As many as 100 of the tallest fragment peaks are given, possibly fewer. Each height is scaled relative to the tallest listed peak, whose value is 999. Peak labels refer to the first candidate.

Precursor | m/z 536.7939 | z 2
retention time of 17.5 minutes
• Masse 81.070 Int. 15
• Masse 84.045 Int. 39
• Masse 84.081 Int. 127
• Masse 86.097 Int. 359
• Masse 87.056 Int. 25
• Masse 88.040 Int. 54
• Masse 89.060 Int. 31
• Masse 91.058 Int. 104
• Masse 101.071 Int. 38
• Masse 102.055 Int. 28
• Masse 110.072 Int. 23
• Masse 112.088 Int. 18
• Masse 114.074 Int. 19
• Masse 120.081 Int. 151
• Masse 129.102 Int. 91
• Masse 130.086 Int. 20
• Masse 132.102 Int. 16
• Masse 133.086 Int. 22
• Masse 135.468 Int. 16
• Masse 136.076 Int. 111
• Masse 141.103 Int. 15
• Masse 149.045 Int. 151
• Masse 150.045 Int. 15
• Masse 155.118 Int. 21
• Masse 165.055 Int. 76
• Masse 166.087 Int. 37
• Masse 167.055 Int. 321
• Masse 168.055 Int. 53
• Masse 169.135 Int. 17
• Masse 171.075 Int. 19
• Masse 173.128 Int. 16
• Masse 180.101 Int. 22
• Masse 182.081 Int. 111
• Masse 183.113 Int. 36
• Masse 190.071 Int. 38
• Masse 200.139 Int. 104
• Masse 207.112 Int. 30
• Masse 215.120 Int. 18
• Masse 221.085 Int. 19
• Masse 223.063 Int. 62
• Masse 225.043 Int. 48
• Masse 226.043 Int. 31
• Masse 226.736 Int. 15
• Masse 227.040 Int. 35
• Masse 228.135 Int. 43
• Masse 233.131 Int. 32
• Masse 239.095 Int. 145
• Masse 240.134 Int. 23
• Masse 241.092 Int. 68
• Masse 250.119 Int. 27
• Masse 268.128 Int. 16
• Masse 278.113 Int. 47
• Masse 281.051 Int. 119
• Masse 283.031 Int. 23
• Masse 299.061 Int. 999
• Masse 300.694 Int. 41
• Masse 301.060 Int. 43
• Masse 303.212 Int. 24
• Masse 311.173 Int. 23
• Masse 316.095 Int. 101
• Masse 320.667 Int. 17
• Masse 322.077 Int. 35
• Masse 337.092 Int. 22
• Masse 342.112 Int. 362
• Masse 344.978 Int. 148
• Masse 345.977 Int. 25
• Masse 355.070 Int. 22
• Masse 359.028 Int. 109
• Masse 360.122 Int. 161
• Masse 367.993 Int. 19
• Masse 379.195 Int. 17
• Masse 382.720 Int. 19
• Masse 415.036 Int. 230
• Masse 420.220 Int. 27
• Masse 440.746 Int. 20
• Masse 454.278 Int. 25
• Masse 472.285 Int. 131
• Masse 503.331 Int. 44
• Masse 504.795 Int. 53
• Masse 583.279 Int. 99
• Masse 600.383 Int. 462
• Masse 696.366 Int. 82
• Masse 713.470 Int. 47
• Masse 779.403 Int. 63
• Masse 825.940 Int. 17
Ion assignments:
mz,ion
84.045,a1
84.081,imm(K-NH3)
86.097,imm(L/I)
101.071,imm(Q)
112.088,imm(R-NH3)
129.102,y1-H2O
130.086,y1-NH3
300.694,y5(2+)
303.212,y2
342.112,b3-H2O
360.122,b3
454.278,int PSIR
503.331,y4
504.795,prec-CH4SO(2+)
600.383,y5
713.470,y6
Call: [Gln->pyro-Glu]-QTM[Oxidation]LPSIRK 95%
Modifications: cyclisation to pyroglutamate on the N-terminus and oxidation on M3
Error: -1.3 ppm
Bond coverage: 4 of 8
Organism: Homo sapiens
Order taken from the database: Q1-M3, S6-I7, R8-K9

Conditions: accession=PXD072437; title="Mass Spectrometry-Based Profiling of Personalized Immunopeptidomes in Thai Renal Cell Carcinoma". Source organism: Homo sapiens. Experimental condition: material: kidney tumour tissue; clinical group: renal cell carcinoma; extract: HLA class I immunopeptides (W6/32 immunoprecipitation); fraction: 2. Peptides analyzed as is, no protease digest. Spectra from Q Exactive HF.